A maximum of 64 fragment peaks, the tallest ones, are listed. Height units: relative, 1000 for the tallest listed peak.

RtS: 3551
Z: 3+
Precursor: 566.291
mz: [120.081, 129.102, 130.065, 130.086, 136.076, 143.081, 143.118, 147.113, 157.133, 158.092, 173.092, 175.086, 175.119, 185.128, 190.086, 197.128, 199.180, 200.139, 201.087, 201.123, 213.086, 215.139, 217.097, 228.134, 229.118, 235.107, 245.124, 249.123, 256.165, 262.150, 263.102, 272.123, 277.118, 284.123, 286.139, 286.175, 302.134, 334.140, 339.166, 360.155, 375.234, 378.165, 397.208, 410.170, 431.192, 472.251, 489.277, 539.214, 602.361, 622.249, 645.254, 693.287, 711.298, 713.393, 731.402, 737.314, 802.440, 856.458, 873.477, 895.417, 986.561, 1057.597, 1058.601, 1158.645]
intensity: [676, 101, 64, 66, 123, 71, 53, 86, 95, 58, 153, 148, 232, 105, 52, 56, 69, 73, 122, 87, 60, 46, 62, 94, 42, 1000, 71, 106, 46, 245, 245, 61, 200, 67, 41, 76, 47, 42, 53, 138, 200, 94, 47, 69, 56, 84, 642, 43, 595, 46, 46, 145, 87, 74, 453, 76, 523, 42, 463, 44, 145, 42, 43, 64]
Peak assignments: 175.119 y1+ +R; 262.150 y2+ +S; 375.234 y3+ +L; 489.277 y4+ +N; 602.361 y5+ +L; 731.402 y6+ +E; 802.440 y7+ +A; 873.477 y8+ +A; 986.561 y9+ +L; 1057.597 y10+ +A; 1158.645 y11+ +T; 263.102 b2+ +DF; 410.170 b3+ +F; 539.214 b4+ +E; 711.298 b6+ +TA; 895.417 b8+ +LA; 158.092 y1-NH3+; 245.124 y2-NH3+; 472.251 y4-NH3+; 713.393 y6-H2O+; 856.458 y8-NH3+; 622.249 b5-H2O+; 693.287 b6-H2O+; 235.107 a2+; 143.081 int AA; 157.133 int AL-CO; 173.092 int TA; 185.128 int AL; 200.139 int LN-CO; 201.087 int AE; 201.123 int LS; 228.134 int LN; 249.123 int FE-CO; 256.165 int ALA; 272.123 int AAE; 277.118 int FE; 284.123 int ETA-H2O; 286.175 int TAL; 302.134 int ETA; 360.155 int FET-H2O; 378.165 int FET; 120.081 Imm-F; 1058.601 y10+ isotope
Best candidate: DFFETALAAELNLSR
Posterior probability: 99%
Elemental formula: C76H117N19O25
Share of listed intensity explained: 85%
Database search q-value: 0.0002
Species: Acetivibrio thermocellus
Neutral mass: 1695.851 Da
Order taken from the database: D1-F2

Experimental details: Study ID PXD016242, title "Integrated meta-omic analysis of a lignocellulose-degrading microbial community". Experimental condition: organism: SEM1b microbial consortium (Ruminiclostridium thermocellum, Coprothermobacter proteolyticus, Methanothermobacter thermautotrophicus and others); material: cells from culture; medium: spruce cellulose medium; time: 18 h. Enzyme used for proteolysis: trypsin. Recorded with HCD fragmentation (instrument: Q Exactive).